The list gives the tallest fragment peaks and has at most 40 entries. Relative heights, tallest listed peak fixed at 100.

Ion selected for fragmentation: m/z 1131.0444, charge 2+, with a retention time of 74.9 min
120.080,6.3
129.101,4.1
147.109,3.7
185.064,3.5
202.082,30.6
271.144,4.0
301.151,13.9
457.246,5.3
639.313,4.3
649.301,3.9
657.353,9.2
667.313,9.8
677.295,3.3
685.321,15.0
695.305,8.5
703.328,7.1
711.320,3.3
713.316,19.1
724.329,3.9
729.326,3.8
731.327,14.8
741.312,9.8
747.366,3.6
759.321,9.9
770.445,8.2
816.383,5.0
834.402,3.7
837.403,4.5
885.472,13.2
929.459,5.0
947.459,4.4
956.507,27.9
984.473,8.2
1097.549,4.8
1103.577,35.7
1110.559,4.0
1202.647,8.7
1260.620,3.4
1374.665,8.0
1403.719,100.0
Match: TAGGFPDQINYIFLGDYVDR - 90%
Theoretical neutral mass: 2260.0800 Da; Precursor mass error: -2.6 ppm; Order not shown by the fragments: T1-I9, D16-R20
Annotation:
mz,ion
667.31,y(5)+
984.47,y(8)+
1374.67,y(11)+
120.08,imm(F)
1097.55,y(9)+
837.40,y(7)+
649.30,y(5)-H2O+
724.33,y(6)+
1260.62,y(10)+

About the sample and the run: Peptides were generated by digestion with trypsin.